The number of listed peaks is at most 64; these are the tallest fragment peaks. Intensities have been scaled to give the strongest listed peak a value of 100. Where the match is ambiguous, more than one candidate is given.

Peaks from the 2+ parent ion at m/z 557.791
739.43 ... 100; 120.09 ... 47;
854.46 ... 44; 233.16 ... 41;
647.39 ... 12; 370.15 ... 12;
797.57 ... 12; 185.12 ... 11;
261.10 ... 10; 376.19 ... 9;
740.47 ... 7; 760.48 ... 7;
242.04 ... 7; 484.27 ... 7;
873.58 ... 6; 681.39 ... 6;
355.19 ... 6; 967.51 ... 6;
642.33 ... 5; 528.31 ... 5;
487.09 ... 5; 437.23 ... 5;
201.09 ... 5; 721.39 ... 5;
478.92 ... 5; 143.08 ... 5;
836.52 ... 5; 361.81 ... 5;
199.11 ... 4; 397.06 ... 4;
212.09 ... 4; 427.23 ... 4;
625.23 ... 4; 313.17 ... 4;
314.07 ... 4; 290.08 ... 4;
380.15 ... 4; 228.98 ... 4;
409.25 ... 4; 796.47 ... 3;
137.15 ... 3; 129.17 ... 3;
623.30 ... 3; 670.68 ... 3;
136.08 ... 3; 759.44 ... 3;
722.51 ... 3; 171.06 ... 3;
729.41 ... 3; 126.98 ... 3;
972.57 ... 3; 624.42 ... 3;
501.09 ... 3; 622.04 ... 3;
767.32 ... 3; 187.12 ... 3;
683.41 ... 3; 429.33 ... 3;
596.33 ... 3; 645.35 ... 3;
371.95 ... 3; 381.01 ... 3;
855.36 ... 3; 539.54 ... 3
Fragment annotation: y1 +R(+10) = 185.12, y3 +LE = 427.23, y4 +T = 528.31, y5 +N = 642.33, y6 +P = 739.43, y6++ = 370.15, y7 +D = 854.46, y8 +L = 967.51, y8++ = 484.27, b2 +FL = 261.10, b3 +D = 376.19, y3-H2O = 409.25, y6-H2O = 721.39, y7-H2O = 836.52, a2 = 233.16, y6-H2O isotope = 722.51, y6 isotope = 740.47, y7 isotope = 855.36
Proposed peptide: FLDPNTLER(+10)
Estimated confidence: 99%
Modifications: a heavy SILAC label on R9; Calculated monoisotopic mass: 1113.5694 Da; Cleavages seen: 7 of 8; Organism: Homo sapiens; Order not fixed by the main ion series: L7-E8

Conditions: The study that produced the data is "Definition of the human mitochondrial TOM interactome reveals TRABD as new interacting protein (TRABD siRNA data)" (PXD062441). Source species: Homo sapiens. Recorded for this sample: strain: HEK293 Flp-In T-REx; material: whole cell lysate; medium: SILAC DMEM high glucose with 10% dialyzed FBS; time: 72 h after siRNA transfection; silac mix: TRABD siRNA versus non-targeting siRNA. Digestion: trypsin. Run on Orbitrap Ascend, fragmented with HCD. Fragment tolerance: 0.5 m/z.